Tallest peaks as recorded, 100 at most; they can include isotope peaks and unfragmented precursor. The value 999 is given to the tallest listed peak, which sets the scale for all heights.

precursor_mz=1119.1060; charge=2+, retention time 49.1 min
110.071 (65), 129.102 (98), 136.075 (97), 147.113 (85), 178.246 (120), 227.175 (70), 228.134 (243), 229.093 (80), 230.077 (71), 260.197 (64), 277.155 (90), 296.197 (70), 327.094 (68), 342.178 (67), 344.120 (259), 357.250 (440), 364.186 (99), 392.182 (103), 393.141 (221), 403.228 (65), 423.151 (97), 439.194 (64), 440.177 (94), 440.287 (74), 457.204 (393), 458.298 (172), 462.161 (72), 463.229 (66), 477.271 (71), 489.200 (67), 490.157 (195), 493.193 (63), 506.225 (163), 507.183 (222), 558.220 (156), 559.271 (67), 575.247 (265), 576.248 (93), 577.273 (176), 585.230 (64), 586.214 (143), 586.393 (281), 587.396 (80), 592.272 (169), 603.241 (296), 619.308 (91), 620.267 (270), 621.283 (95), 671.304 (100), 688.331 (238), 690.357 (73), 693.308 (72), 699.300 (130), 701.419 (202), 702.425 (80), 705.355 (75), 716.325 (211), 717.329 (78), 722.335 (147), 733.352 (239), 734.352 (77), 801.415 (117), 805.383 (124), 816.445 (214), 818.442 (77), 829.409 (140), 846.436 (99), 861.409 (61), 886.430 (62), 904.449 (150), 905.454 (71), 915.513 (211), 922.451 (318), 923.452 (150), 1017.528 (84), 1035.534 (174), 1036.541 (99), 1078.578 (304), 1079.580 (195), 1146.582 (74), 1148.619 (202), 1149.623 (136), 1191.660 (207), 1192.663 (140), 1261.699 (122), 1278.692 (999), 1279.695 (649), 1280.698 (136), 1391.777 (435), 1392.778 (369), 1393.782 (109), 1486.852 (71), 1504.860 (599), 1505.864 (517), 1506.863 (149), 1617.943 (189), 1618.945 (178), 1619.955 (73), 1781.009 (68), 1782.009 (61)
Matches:
  LNNDYILISLYVDDKTPLK: secure
PTMs: none
Elemental formula: C103H165N23O32
Calculated mass: 2236.1991 Da
Matched intensity: 71%
Cleavages seen: 17 of 18
Precursor neutral mass: 2236.197 Da
What each peak is: 147.113 y1, 260.197 y2, 357.250 y3, 458.298 y4, 586.393 y5, 701.419 y6, 816.445 y7, 915.513 y8, 1078.578 y9, 1191.660 y10, 1278.692 y11, 1391.777 y12, 1504.860 y13, 1617.943 y14, 1781.009 y15, 228.134 b2, 342.178 b3, 457.204 b4, 620.267 b5, 733.352 b6, 846.436 b7, 129.102 y1-H2O, 440.287 y4-H2O, 1486.852 y13-H2O, 439.194 b4-H2O, 440.177 b4-NH3, 603.241 b5-NH3, 716.325 b6-NH3, 829.409 b7-NH3, 592.272 a5, 705.355 a6, 818.442 a7, 227.175 int(IL), 229.093 int(NN), 230.077 int(ND), 277.155 int(YI), 344.120 int(NND), 364.186 int(SLY), 392.182 int(DYI), 393.141 int(NDY), 477.271 int(ISLY), 493.193 int(YVDD), 506.225 int(NDYI), 507.183 int(NNDY), 136.075 immonium Y, 587.396 y5 isotope, 702.425 y6 isotope, 717.329 b6-NH3 isotope, 734.352 b6 isotope, 1079.580 y9 isotope, 1192.663 y10 isotope, 1279.695 y11 isotope, 1280.698 y11 2nd isotope, 1392.778 y12 isotope, 1393.782 y12 2nd isotope, 1505.864 y13 isotope, 1506.863 y13 2nd isotope, 1618.945 y14 isotope, 1619.955 y14 2nd isotope, 1782.009 y15 isotope

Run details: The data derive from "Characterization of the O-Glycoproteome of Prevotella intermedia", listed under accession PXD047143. The material is from Prevotella intermedia ATCC 25611 = DSM 20706. The sample: strain: ATCC 25611. Proteins were subjected to digestion with trypsin. For these measurements the instrument was Orbitrap Fusion Lumos.